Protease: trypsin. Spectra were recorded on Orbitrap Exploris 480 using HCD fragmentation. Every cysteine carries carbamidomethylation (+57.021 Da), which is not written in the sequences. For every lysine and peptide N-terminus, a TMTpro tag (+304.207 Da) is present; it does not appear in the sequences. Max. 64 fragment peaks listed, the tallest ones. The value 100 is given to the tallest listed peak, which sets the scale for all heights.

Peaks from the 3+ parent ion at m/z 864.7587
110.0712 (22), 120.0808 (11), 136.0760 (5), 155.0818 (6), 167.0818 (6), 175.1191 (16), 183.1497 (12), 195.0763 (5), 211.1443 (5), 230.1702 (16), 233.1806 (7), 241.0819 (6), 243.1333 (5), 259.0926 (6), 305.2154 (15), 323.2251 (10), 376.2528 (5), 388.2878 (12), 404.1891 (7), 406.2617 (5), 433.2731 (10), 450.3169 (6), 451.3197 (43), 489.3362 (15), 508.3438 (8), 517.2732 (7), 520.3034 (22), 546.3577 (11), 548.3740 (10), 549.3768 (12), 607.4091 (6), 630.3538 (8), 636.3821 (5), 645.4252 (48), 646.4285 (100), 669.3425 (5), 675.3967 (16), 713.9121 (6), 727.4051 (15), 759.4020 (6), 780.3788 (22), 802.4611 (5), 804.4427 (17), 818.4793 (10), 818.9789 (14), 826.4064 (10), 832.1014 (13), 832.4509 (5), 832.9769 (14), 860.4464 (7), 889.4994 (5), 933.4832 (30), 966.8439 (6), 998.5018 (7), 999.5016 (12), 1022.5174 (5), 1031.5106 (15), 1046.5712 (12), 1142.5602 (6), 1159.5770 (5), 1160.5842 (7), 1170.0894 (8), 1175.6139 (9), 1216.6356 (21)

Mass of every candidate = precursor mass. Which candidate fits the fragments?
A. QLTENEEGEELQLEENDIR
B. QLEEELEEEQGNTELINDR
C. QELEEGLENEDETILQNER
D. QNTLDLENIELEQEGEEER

Candidate B, QLEEELEEEQGNTELINDR. A count of matched b and y ions gives 4 for A, 15 for B, 5 for C and 2 for D.

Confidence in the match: 0.99
Peak assignments:
b5	933.4832
b4	804.4427
y1	175.1191
b3	675.3967
y9	1031.5106
cleaved tag	305.2154
b6	1046.5712
b2	546.3577
b1	433.2731
b7	1175.6139
y5	630.3538
y10 13C	1160.5842
y4	517.2732
y7	860.4464
y3	404.1891
y6	759.4020
y10	1159.5770